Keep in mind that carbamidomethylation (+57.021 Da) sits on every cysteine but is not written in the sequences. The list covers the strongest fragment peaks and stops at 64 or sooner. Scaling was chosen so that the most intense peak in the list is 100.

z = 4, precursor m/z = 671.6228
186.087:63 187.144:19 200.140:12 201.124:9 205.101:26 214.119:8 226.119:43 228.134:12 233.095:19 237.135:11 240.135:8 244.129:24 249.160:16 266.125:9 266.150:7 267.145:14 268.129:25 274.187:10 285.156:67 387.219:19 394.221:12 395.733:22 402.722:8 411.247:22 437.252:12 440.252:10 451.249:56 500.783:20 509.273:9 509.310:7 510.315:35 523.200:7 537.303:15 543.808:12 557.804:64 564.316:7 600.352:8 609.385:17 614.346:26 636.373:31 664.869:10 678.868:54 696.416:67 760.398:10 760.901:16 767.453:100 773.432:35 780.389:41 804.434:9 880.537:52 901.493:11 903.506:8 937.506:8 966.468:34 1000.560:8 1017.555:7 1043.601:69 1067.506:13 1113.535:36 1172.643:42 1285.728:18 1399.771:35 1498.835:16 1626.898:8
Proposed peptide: NAVPPATGIVHQVNLEYLASVVHVR
Reliability: 99%
Elemental formula: C121H195N35O34; Error: +0.6 ppm; Explained intensity: 50%; Bond coverage: 15 of 24; From protein: Aconitate hydratase A (acnA, P63433); Protein positions: 171-195; Precursor neutral mass: 2682.462 Da; Stretches of unproven order: N1-A2, P4-H11, V24-R25
Fragment assignments: 274.19 = y2, 411.25 = y3, 510.32 = y4, 609.39 = y5, 696.42 = y6, 767.45 = y7, 880.54 = y8, 1043.60 = y9, 1172.64 = y10, 1285.73 = y11, 1399.77 = y12, 1498.84 = y13, 1626.90 = y14, 186.09 = b2, 285.16 = b3, 394.22 = y3-NH3, 267.15 = b3-H2O, 268.13 = b3-NH3, 804.43 = b9-NH3, 200.14 = int. QV-CO, 214.12 = int. VN, 228.13 = int. QV, 237.14 = int. VH, 266.13 = int. HQ, 266.15 = int. PPA, 440.25 = int. PATGI, 537.30 = int. PPATGI

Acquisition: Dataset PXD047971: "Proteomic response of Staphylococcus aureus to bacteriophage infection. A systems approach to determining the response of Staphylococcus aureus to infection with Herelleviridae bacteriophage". The sample was sourced from Staphylococcus aureus. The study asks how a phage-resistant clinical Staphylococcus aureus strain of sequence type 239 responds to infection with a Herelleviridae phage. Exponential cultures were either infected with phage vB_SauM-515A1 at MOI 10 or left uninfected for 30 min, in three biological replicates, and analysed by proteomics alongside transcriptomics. Protease for the digest: trypsin. Note that the instrument was Q Exactive HF.